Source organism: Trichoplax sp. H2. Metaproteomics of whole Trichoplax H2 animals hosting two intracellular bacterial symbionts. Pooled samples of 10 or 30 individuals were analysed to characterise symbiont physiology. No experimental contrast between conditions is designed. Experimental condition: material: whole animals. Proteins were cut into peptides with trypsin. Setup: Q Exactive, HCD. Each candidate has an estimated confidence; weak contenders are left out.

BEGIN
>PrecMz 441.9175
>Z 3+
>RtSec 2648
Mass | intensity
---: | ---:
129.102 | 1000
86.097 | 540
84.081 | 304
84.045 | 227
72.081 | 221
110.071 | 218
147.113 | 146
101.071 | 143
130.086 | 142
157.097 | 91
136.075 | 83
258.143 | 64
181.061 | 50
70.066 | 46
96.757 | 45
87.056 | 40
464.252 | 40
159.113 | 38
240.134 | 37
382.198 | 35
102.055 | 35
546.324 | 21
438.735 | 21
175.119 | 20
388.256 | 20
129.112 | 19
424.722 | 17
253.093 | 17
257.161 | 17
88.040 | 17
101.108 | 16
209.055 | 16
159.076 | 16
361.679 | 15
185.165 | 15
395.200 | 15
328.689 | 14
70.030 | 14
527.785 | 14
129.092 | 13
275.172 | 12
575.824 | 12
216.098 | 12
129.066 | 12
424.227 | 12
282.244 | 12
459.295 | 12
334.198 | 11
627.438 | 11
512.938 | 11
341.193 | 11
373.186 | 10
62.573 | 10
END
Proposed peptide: GVIKDHQSALQK
Assignment confidence: 0.99
Modified residues: none
Formula: C57H98N18O18
Calculated mass: 1322.7306 Da
Bonds covered: 7 of 11
Protein match: PX domain-containing protein (TRIADDRAFT_21611, B3RPT3)
Position in protein: 394-405
Precursor neutral mass: 1322.731 Da
Labelled peaks: immonium V at 72.081, immonium Q-NH3 at 84.045, immonium K-NH3 at 84.081, immonium L/I at 86.097, immonium D at 88.040, immonium Q at 101.071, immonium K at 101.108, immonium H at 110.071, a2 at 129.102, y1-NH3 at 130.086, y1 at 147.113, b2 at 157.097, int SA at 159.076, int QS at 216.098, int DH at 253.093, y2-H2O at 257.161, y2-NH3 at 258.143, y2 at 275.172, y6-H2O++ at 328.689, y3 at 388.256, b8-H2O++ at 424.227, y4 at 459.295, y9++ at 527.785, y5 at 546.324